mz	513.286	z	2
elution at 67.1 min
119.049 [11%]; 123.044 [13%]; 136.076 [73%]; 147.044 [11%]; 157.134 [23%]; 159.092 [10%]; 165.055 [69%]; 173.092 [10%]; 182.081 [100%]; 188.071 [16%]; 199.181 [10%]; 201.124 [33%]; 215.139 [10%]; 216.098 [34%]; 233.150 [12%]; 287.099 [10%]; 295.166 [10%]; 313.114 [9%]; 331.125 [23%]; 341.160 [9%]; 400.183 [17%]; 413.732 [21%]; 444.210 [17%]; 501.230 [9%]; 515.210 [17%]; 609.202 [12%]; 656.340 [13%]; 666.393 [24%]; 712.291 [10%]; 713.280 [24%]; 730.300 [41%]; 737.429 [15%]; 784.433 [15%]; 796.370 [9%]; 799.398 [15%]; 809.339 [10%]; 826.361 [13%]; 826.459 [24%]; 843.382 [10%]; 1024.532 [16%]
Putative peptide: AEATALVHTL, probability 60%
Precursor neutral mass: 1024.557 Da
Annotated peaks:
y2 233.15
b5 444.21
y2-18 215.14
a2 173.09
Apparently also in the isolation window: NTDLGNDLY (2+), giving y1 182.08, b2 216.10, y2 295.17, b3 331.13, b5 501.23, b7 730.30, b8 843.38

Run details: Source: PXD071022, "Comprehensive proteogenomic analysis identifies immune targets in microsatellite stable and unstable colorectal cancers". The biological source of the sample is Homo sapiens. Experimental condition: material: primary tumor tissue (colon); clinical group: colorectal signet ring cell carcinoma; extract: HLA class I peptides (W6/32 immunoprecipitation). Undigested sample; no protease applied. Measurements were performed with Orbitrap Ascend as the instrument.